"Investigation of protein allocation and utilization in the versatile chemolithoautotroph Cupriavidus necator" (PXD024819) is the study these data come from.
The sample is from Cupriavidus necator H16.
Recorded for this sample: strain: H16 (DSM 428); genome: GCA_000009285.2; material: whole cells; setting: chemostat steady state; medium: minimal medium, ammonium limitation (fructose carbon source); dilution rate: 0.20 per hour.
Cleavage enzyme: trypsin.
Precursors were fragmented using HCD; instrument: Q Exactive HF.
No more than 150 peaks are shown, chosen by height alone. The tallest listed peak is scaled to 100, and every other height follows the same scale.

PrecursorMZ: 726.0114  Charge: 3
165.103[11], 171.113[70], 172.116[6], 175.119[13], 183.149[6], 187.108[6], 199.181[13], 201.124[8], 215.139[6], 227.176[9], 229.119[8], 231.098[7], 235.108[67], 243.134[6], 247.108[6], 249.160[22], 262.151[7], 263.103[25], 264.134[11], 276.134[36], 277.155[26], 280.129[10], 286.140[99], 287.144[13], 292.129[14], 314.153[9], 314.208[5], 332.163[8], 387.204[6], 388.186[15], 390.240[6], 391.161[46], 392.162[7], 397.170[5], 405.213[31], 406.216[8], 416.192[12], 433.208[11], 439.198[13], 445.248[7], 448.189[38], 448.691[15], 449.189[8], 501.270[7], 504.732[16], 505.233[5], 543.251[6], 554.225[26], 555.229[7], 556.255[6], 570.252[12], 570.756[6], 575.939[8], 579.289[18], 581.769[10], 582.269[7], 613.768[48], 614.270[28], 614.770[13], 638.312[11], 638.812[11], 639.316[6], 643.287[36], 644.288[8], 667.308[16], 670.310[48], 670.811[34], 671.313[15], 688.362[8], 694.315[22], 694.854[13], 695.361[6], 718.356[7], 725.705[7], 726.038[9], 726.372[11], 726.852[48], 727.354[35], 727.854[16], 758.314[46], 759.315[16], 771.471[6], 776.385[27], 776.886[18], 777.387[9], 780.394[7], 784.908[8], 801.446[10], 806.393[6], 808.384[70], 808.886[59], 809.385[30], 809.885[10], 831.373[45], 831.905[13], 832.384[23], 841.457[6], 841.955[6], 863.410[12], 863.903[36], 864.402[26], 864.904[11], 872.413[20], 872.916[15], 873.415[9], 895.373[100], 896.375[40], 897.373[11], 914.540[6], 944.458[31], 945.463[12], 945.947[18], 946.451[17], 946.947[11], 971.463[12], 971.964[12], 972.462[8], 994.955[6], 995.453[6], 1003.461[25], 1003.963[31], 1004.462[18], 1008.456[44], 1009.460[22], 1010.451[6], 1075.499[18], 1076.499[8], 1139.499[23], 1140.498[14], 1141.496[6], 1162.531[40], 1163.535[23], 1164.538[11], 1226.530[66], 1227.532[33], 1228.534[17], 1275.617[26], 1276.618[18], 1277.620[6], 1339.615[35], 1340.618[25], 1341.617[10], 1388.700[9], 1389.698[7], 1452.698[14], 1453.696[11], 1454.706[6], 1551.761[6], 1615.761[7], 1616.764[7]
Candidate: GIDFQYLLSMIHDSFM[Oxidation]SR - very strong, 99%
Mods: oxidation on M16; Chemical formula: C97H146N24O29S2; Calculated monoisotopic mass: 2175.0129 Da; Precursor mass error: -0.2 ppm; Backbone bonds with an ion: 15 of 17; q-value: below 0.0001; Source protein: Phosphoribulokinase, plasmid (cfxP, P19924)
Annotation: 171.11 [b2+], 172.12 [b2+ M+1], 175.12 [y1+], 199.18 [int LL-CO], 201.12 [int LS], 227.18 [int LL], 229.12 [int ID], 235.11 [int SF], 249.16 [int YL-CO], 262.15 [y2+], 263.10 [int DF], 264.13 [int QY-CO], 276.13 [int FQ], 277.16 [int YL], 286.14 [b3+], 287.14 [b3+ M+1], 292.13 [int QY], 314.15 [int LSM-H2O], 314.21 [int LLS], 332.16 [int LSM], 390.24 [int YLL], 391.16 [int DFQ], 392.16 [int DFQ M+1], 405.21 [a4+], 406.22 [a4+ M+1], 416.19 [y7-CH4SO++], 433.21 [b4+], 439.20 [int FQY], 445.25 [int LLSM], 448.19 [y7++], 448.69 [y7++ M+1], 449.19 [y7++ M+2], 504.73 [y8++], 505.23 [y8++ M+1], 543.25 [b5-H2O+], 554.23 [int DFQY], 555.23 [int DFQY M+1], 556.26 [y4+], 570.25 [y9++], 570.76 [y9++ M+1], 579.29 [y5-CH4SO+], 581.77 [y10-CH4SO++], 582.27 [y10-CH4SO++ M+1], 613.77 [y10++], 614.27 [y10++ M+1], 614.77 [y10++ M+2], 638.31 [y11-CH4SO++], 638.81 [y11-CH4SO++ M+1], 639.32 [y11-CH4SO++ M+2], 643.29 [y5+], 644.29 [y5+ M+1], 670.31 [y11++], 670.81 [y11++ M+1], 671.31 [y11++ M+2], 694.32 [y6-CH4SO+], 758.31 [y6+], 759.32 [y6+ M+1], 776.39 [y13-CH4SO++], 776.89 [y13-CH4SO++ M+1], 777.39 [y13-CH4SO++ M+2], 808.38 [y13++], 808.89 [y13++ M+1], 809.39 [y13++ M+2], 809.89 [y13++ M+3], 831.37 [y7-CH4SO+], 863.41 [y14-H2O++], 863.90 [y14-NH3++], 864.40 [y14-NH3++ M+1], 864.90 [y14-NH3++ M+2], 872.41 [y14++], 872.92 [y14++ M+1], 873.42 [y14++ M+2], 895.37 [y7+], 896.38 [y7+ M+1], 897.37 [y7+ M+2], 944.46 [y8-CH4SO+], 945.46 [y8-CH4SO+ M+1], 945.95 [y15++], 946.45 [y15++ M+1], 946.95 [y15++ M+2], 971.46 [y16-CH4SO++], 971.96 [y16-CH4SO++ M+1], 972.46 [y16-CH4SO++ M+2], 994.96 [y16-NH3++], 995.45 [y16-NH3++ M+1], 1003.46 [y16++], 1003.96 [y16++ M+1], 1004.46 [y16++ M+2], 1008.46 [y8+], 1009.46 [y8+ M+1], 1075.50 [y9-CH4SO+], 1076.50 [y9-CH4SO+ M+1], 1139.50 [y9+], 1140.50 [y9+ M+1], 1141.50 [y9+ M+2], 1162.53 [y10-CH4SO+], 1163.54 [y10-CH4SO+ M+1], 1164.54 [y10-CH4SO+ M+2], 1226.53 [y10+], 1227.53 [y10+ M+1], 1228.53 [y10+ M+2], 1275.62 [y11-CH4SO+], 1276.62 [y11-CH4SO+ M+1], 1277.62 [y11-CH4SO+ M+2], 1339.62 [y11+], 1340.62 [y11+ M+1], 1341.62 [y11+ M+2], 1388.70 [y12-CH4SO+], 1389.70 [y12-CH4SO+ M+1], 1452.70 [y12+], 1453.70 [y12+ M+1], 1454.71 [y12+ M+2], 1551.76 [y13-CH4SO+], 1615.76 [y13+], 1616.76 [y13+ M+1]